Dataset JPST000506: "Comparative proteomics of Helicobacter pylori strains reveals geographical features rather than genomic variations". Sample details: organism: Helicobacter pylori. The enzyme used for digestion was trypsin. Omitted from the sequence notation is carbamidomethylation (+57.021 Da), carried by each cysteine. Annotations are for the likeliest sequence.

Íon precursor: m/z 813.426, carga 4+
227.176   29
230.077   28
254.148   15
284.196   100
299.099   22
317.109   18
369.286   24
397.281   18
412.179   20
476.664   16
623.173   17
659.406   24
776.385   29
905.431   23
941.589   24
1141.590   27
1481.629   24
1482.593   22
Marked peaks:
| m/z | ion |
|---|---|
| 776.385 | y6 |
| 905.431 | y7 +E |
| 230.077 | b2 +DN |
| 317.109 | b3 +S |
| 299.099 | b3-H2O |
| 412.179 | b4-H2O |
Top candidate: DNSIIFGHALSGNLHFVVTPILENETERK
Probability correct: 0.60